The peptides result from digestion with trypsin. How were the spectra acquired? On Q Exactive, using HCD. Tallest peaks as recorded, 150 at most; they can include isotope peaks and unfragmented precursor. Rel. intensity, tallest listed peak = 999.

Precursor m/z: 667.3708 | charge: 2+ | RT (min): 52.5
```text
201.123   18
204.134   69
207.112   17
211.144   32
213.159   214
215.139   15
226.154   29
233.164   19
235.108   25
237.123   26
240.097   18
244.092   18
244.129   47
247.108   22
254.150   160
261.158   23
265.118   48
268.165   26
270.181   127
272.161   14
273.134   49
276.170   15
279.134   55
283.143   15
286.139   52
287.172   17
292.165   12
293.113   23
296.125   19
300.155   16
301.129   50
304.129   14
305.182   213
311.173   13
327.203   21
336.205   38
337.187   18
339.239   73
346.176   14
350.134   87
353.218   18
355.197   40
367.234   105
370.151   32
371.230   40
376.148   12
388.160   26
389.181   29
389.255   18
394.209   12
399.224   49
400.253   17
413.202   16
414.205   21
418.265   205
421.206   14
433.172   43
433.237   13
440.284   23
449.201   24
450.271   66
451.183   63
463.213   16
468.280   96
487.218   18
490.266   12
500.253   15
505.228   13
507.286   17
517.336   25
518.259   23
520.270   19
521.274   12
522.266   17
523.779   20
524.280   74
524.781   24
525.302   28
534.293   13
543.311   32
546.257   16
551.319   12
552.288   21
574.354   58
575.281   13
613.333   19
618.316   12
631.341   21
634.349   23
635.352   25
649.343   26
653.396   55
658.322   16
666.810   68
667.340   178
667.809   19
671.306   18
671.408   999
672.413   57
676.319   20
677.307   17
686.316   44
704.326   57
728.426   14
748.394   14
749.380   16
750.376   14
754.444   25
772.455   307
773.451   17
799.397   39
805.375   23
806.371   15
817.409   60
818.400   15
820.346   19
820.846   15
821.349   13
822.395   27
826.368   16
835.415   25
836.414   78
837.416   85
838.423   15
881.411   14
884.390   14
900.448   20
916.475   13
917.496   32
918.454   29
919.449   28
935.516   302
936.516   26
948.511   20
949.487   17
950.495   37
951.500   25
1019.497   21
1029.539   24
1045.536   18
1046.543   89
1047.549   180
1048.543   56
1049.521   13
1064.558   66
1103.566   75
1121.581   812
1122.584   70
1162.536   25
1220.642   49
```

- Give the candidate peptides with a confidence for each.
  LVGEYTPGVITGK (0.99)

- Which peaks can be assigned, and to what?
  y2 204.134, y3 305.182, y4 418.265, y5 517.336, y6 574.354, y7 671.408, y7^2 336.205, y8 772.455, y9 935.516, y10 1064.558, y11 1121.581, y12 1220.642, b2 213.159, b3 270.181, b4 399.224, b8 817.409, b9 916.475, y3-H2O 287.172, y4-H2O 400.253, y7-H2O 653.396, y7-H2O^2 327.203, y8-H2O 754.444, y10-H2O 1046.543, y10-H2O^2 523.779, y11-H2O 1103.566, y11-H2O^2 552.288, b8-H2O 799.397, a4 371.230, internal-IT 215.139, internal-YT-CO 237.123, internal-YT-H2O 247.108, internal-PGV 254.150, internal-YT 265.118, internal-ITG 272.161, internal-VGE 286.139, internal-EY 293.113, internal-GEY 350.134, internal-TPGV 355.197, internal-PGVI 367.234, internal-VGEY 449.201, internal-GEYT 451.183, internal-PGVIT 468.280, internal-PGVITG 525.302, y7 M+1 672.413, y8 M+1 773.451, y9 M+1 936.516, y11 M+1 1122.584